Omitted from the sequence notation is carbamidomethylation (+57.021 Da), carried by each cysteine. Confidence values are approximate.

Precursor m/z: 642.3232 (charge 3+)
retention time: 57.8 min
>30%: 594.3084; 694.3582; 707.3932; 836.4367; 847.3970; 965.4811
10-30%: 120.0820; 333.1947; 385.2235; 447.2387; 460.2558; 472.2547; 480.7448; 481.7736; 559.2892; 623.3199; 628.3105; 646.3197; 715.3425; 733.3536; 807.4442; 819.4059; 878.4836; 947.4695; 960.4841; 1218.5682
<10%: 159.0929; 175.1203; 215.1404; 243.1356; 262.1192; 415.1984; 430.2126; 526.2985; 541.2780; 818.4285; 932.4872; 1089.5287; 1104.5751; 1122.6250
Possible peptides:
- REVSSSSNLEEIFNWK	99%
Mods: none; Formula: C84H129N23O29; Monoisotopic mass: 1923.9327 Da; Explained intensity: 81%; Source protein: Protein ABHD15 (ABHD15, Q6UXT9); Precursor neutral mass: 1923.948 Da
Fragment ions: {"y2": 333.19, "y3": 447.24, "y4": 594.31, "y5": 707.39, "y6": 836.44, "y7": 965.48, "b3": 385.22, "b4": 472.25, "b5": 559.29, "b6": 646.32, "b7": 733.35, "b8": 847.40, "b9": 960.48, "b9^2": 480.74, "b10": 1089.53, "b11": 1218.57, "y3-NH3": 430.21, "y6-H2O": 818.43, "y6-NH3": 819.41, "y7-H2O": 947.47, "b5-H2O": 541.28, "b6-H2O": 628.31, "b7-H2O": 715.34, "b8-H2O^2": 415.20, "a9": 932.49, "int. LE-CO": 215.14, "int. LE": 243.14, "int. FN": 262.12, "immonium F": 120.08, "immonium W": 159.09}

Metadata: The sample originates from Homo sapiens. The sample was digested using trypsin. Fragmentation by HCD.